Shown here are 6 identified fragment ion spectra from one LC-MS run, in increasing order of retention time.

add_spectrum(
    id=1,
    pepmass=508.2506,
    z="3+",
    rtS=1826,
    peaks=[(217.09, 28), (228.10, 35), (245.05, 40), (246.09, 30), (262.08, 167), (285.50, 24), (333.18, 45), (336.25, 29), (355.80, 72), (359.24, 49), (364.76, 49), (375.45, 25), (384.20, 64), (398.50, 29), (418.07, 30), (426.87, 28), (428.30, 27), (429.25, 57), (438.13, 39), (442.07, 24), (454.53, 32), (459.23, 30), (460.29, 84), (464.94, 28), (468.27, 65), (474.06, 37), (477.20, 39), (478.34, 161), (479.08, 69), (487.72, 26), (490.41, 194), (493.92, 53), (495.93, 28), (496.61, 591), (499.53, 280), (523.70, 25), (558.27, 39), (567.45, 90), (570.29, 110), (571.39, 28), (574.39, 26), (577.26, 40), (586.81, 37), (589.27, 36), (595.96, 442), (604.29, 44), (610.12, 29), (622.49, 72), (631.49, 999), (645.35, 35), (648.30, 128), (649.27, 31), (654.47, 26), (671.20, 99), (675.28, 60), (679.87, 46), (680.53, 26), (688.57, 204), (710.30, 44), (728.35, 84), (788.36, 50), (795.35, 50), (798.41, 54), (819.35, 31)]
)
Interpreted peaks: 570.29 [y6], 671.20 [y7 +T], 728.35 [y8 +G], 577.26 [b4], 648.30 [b5 +A], 795.35 [b6 +F], 477.20 [b8++ +GT], 571.39 [y6 isotope], 649.27 [b5 isotope]
Proposed sequence: QRYEAFGTAGHASK
Confidence: very likely
Next best: n/a

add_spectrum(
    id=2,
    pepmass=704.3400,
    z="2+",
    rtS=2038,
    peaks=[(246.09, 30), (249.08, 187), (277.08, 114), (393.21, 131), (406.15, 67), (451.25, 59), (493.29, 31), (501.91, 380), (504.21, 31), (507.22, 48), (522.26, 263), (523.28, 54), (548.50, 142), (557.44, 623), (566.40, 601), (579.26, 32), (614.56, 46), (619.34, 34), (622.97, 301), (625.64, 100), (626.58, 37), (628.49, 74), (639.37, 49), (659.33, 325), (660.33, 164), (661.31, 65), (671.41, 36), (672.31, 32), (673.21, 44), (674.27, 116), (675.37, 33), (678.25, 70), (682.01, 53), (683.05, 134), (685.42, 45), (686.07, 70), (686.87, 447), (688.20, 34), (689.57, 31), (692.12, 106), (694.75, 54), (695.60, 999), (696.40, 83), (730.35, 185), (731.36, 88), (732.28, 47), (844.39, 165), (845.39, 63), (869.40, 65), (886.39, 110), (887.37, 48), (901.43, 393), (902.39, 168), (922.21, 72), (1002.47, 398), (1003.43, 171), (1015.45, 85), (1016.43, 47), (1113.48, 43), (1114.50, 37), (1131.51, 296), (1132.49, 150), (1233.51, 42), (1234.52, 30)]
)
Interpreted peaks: 246.09 [y2 +AR], 393.21 [y3 +F], 522.26 [y4 +E], 659.33 [y5 +H], 730.35 [y6 +A], 844.39 [y7 +N], 901.43 [y8 +G], 451.25 [y8++], 1002.47 [y9 +T], 501.91 [y9++], 1131.51 [y10 +E], 566.40 [y10++], 622.97 [y11++ +L], 277.08 [b2 +YL], 406.15 [b3 +E], 507.22 [b4 +T], 678.25 [b6 +GN], 886.39 [b8 +AH], 1015.45 [b9 +E], 1233.51 [b11 +FA], 504.21 [y4-H2O], 1113.48 [y10-H2O], 557.44 [y10-H2O++], 869.40 [b8-NH3], 249.08 [a2], 695.60 [parent-H2O++], 523.28 [y4 isotope], 845.39 [y7 isotope], 887.37 [b8 isotope], 902.39 [y8 isotope], 1003.43 [y9 isotope], 1016.43 [b9 isotope], 1132.49 [y10 isotope], 1234.52 [b11 isotope]
Proposed sequence: YLETGNAHEFAR
Confidence: near certain
Next best: n/a

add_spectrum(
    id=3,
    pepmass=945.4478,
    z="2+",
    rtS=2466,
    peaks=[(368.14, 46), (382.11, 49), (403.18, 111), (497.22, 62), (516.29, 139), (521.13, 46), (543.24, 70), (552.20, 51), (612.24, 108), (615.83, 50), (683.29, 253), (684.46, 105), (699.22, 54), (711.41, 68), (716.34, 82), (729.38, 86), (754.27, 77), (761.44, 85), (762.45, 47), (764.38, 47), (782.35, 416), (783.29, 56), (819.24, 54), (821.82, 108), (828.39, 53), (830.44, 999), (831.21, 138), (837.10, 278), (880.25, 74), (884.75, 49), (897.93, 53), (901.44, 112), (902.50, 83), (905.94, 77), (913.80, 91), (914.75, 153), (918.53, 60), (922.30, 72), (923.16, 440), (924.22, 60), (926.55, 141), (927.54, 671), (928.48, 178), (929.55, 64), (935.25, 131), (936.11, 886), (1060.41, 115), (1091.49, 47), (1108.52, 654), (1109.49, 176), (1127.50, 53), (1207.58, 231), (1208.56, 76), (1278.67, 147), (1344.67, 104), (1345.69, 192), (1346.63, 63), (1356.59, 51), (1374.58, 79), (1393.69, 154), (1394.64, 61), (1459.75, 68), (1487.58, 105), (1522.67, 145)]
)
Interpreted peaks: 403.18 [y4], 516.29 [y5 +L], 716.34 [y7 +TV], 830.44 [y8 +N], 1108.52 [y10 +YD], 1207.58 [y11 +V], 1278.67 [y12 +A], 1393.69 [y13 +D], 1522.67 [y14 +E], 368.14 [b3 +MVH], 497.22 [b4 +E], 612.24 [b5 +D], 683.29 [b6 +A], 782.35 [b7 +V], 1060.41 [b9 +YD], 1374.58 [b12 +NTV], 1487.58 [b13 +L], 1091.49 [y10-NH3], 764.38 [b7-H2O], 1356.59 [b12-H2O], 754.27 [a7], 1459.75 [a13], 936.11 [parent-H2O++], 684.46 [b6 isotope], 783.29 [b7 isotope], 1109.49 [y10 isotope], 1208.56 [y11 isotope], 1394.64 [y13 isotope]
Proposed sequence: MVHEDAVYDNTVLGGNR
Confidence: near certain
Next best: n/a

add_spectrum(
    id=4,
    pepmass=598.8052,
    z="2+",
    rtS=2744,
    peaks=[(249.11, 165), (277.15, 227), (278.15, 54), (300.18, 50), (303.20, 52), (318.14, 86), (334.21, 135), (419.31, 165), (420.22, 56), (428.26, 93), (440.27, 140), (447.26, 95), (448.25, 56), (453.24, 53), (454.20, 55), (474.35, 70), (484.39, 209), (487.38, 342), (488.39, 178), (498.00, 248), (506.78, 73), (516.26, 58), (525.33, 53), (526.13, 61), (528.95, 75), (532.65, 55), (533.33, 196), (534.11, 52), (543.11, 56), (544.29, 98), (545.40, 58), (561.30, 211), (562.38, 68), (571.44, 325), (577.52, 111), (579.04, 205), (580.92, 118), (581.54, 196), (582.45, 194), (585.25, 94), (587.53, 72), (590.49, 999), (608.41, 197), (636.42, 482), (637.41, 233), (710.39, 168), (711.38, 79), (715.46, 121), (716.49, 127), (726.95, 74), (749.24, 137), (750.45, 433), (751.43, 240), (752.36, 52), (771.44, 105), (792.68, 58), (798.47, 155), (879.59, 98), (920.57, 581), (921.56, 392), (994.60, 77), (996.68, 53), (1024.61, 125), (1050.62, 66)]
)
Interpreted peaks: 636.42 [y6], 750.45 [y7 +N], 920.57 [y9 +GL], 525.33 [y10++ +E], 277.15 [b2 +FE], 334.21 [b3 +G], 447.26 [b4 +L], 561.30 [b5 +N], 1050.62 [b10], 544.29 [b5-NH3], 798.47 [b8-H2O], 249.11 [a2], 419.31 [a4], 533.33 [a5], 562.38 [b5 isotope], 637.41 [y6 isotope], 751.43 [y7 isotope], 921.56 [y9 isotope]
Proposed sequence: FEGLNPTGSFK
Confidence: near certain
Next best: n/a

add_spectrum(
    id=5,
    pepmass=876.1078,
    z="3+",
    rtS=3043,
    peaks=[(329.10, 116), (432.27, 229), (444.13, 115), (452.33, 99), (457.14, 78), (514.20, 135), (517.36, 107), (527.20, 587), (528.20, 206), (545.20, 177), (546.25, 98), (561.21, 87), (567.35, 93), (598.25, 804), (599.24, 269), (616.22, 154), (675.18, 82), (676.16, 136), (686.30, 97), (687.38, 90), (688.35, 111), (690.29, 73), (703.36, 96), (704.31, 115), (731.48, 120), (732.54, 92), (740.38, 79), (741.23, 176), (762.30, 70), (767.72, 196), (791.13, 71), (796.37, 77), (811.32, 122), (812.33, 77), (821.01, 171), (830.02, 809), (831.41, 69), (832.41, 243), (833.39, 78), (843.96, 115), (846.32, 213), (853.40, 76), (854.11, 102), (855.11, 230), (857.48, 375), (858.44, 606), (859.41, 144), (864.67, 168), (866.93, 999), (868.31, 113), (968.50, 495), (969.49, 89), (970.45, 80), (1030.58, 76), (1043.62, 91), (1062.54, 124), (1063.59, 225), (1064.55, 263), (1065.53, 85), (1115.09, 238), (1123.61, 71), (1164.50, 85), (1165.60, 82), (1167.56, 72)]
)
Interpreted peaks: 567.35 [y5], 796.37 [y8 +GAT], 830.02 [y16++], 1043.62 [y20++], 598.25 [b6], 968.50 [b9 +QEI], 1030.58 [b20++], 1123.61 [b22++ +SV], 599.24 [b6 isotope], 969.49 [b9 isotope]
Proposed sequence: AVIEQGQEIPYQQATSSGATSVSFK
Confidence: very likely
Next best: n/a

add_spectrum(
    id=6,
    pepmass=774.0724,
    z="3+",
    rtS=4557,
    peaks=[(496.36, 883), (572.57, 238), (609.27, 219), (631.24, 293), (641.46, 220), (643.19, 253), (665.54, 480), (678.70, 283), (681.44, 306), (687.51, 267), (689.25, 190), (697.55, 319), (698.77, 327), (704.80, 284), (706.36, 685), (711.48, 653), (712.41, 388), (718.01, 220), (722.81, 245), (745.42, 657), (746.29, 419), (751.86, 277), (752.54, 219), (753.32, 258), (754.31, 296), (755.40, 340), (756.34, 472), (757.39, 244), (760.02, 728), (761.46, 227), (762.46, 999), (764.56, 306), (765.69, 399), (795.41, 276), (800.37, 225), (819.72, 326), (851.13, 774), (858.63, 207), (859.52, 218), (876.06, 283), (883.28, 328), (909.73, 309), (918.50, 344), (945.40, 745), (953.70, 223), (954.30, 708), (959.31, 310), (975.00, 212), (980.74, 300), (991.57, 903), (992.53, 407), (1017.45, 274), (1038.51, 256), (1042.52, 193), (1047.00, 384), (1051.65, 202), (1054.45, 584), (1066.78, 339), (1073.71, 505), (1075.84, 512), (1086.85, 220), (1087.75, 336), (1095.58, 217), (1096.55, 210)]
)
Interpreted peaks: 609.27 [y5], 795.41 [y6 +W], 991.57 [y8 +PV], 689.25 [y12++], 753.32 [y13++ +K], 883.28 [y15++ +MQ], 918.50 [y16++ +A], 954.30 [y17++ +A], 1047.00 [y18++ +W], 1075.84 [y19++ +G], 687.51 [b7], 1042.52 [b10 +QKV], 665.54 [b13++ +EGT], 1087.75 [b20++], 992.53 [y8 isotope]
Proposed sequence: VAGWAAMQKVEGTPVWDIFSK
Confidence: very likely
Next best: n/a

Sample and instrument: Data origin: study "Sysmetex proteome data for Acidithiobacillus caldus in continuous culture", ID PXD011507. The sample material stems from Acidithiobacillus caldus. Reference proteome of the acidophilic sulfur-oxidising bacterium Acidithiobacillus caldus grown axenically in continuous culture, part of a biomining project studying planktonic and biofilm cells of single and mixed acidophile cultures on chalcopyrite. Conditions of this sample: strain: DSM 8584; genome: GCF_000175575.2; setting: axenic continuous culture, 38 °C; medium: Mackintosh basal salt medium with 5 mM potassium tetrathionate, pH 2.0. Peptides were produced with trypsin as the protease. Precursors were fragmented using CID; instrument: LTQ Orbitrap Elite. Fragment m/z values are accurate only to about 0.5.